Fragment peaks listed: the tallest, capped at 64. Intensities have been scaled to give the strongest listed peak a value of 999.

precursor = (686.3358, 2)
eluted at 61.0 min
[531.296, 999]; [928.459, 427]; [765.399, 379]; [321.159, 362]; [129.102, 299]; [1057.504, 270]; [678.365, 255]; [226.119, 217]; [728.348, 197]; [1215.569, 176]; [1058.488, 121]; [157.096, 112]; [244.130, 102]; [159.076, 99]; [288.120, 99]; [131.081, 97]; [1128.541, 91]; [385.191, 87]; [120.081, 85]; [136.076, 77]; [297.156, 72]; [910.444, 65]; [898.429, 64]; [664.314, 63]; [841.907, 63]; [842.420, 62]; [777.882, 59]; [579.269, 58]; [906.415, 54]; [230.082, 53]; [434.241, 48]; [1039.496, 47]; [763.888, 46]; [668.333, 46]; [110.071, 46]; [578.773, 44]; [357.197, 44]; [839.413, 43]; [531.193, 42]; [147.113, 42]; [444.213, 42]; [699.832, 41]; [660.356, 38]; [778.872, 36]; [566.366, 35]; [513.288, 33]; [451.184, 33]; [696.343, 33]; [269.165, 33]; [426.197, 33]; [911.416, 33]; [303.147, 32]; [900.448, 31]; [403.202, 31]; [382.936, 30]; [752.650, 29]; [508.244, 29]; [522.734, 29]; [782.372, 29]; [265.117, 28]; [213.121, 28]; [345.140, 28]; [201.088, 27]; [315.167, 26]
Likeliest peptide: GVSAEYSFPLC[Propionamide]K
Certainty: 0.90
Modified residues: propionamide on C11 | Share of listed intensity explained: 74% | Bond coverage: 10 of 11 | Protein match: Sorting and assembly machinery component 50 homolog (Samm50, Q6AXV4) | Residues: 210-221 | Taxon: Rattus norvegicus | Neutral mass: 1370.657 Da | Residues whose order the peaks leave open: G1-V2
Ions assigned: 147.113 is y1 | 321.159 is y2 | 434.241 is y3 | 531.296 is y4 | 678.365 is y5 | 765.399 is y6 | 928.459 is y7 | 1057.504 is y8 | 1128.541 is y9 | 1215.569 is y10 | 157.096 is b2 | 244.130 is b3 | 315.167 is b4 | 444.213 is b5 | 303.147 is y2-H2O | 513.288 is y4-H2O | 910.444 is y7-H2O | 1039.496 is y8-H2O | 226.119 is b3-H2O | 297.156 is b4-H2O | 426.197 is b5-H2O | 129.102 is a2 | 131.081 is SA-CO internal | 159.076 is SA internal | 201.088 is AE internal | 288.120 is SAE internal | 385.191 is PLC[Propionamide] internal | 451.184 is SAEY internal | 120.081 is imm. F | 136.076 is imm. Y

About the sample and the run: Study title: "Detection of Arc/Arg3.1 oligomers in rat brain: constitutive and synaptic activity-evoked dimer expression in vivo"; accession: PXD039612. The biological material was derived from Rattus norvegicus. The digesting enzyme was trypsin. The instrument in this experiment was Orbitrap Exploris 480; ions were fragmented by HCD.